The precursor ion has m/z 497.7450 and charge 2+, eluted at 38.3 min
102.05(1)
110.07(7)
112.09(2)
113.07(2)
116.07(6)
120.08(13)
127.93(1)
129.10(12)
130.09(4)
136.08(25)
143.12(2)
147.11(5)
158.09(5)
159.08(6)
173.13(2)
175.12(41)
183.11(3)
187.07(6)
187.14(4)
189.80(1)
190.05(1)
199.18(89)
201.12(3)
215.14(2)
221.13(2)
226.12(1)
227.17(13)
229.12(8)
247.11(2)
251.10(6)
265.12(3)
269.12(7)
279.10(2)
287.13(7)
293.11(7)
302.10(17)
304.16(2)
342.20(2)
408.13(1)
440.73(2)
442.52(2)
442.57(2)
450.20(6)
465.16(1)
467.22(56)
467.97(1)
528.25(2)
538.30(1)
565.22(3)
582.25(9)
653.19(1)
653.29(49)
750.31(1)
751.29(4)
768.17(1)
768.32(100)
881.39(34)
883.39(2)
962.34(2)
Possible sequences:
* LLDADYER (confidence 0.99)
Calculated mass: 993.4767 Da; Error: -1.3 ppm; Explained intensity: 84%; Backbone bonds with an ion: 7 of 7; Source protein: AAA domain-containing protein (HMPREF9195_00268, A0AA87NSC0); Neutral mass: 993.475 Da
Fragment annotation: 768.32: y6, 199.18: a2, 467.22: y3, 653.29: y5, 175.12: y1, 881.39: y7, 136.08: Y immonium, 302.10: internal DAD, 227.17: b2, 582.25: y4, 229.12: internal LD, 287.13: y2-NH3, 293.11: internal YE, 159.08: internal DA-CO, 187.07: internal DA, 450.20: y3-NH3, 251.10: internal DY-CO, 158.09: y1-NH3, 751.29: y6-NH3, 265.12: internal YE-CO, 565.22: y4-NH3, 201.12: internal LD-CO, 342.20: b3, 279.10: internal DY, 112.09: R-NH3 immonium, 304.16: y2, 750.31: y6-H2O, 465.16: internal DADY, 102.05: E immonium

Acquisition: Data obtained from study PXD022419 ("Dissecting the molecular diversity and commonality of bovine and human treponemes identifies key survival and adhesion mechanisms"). Recorded for this sample: material: cell pellet. Enzymatic digestion was performed using trypsin. Acquired on Q Exactive.